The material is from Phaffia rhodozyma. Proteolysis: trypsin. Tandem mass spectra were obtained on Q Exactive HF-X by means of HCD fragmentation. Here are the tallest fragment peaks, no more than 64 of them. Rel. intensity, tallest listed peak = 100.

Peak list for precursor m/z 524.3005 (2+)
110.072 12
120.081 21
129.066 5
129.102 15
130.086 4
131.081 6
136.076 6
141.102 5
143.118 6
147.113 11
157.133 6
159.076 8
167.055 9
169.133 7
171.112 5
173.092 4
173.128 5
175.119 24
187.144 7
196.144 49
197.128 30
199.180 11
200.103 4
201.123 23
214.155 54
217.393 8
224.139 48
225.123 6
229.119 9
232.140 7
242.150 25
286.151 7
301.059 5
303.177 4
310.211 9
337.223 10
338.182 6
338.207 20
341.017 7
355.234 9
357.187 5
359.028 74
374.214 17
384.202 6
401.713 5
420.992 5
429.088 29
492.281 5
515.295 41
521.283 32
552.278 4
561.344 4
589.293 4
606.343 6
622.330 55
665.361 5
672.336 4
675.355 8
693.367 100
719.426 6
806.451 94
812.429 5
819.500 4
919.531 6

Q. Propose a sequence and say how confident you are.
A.
1) QLIATFAQR, firm

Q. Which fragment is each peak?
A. 120.081 -> F immonium, 173.092 -> internal-AT, 175.119 -> y1, 200.103 -> internal-AQ, 214.155 -> a2, 224.139 -> b2-H2O, 225.123 -> b2-NH3, 242.150 -> b2, 286.151 -> y2-NH3, 303.177 -> y2, 337.223 -> b3-H2O, 338.182 -> y6-H2O 2+, 338.207 -> b3-NH3, 355.234 -> b3, 357.187 -> y3-NH3, 374.214 -> y3, 515.295 -> precursor-H2O 2+, 521.283 -> y4, 622.330 -> y5, 675.355 -> y6-H2O, 693.367 -> y6, 806.451 -> y7, 919.531 -> y8

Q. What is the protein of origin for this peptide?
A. 6-phosphogluconolactonase (A0A0F7SP45), residues 127 to 135.

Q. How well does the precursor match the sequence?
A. Compared with the calculated m/z (524.3009), the error amounts to -0.8 ppm.

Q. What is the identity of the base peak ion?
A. For m/z 693.367, the assignment is y6: the last 6 residues (ATFAQR), charge 1+.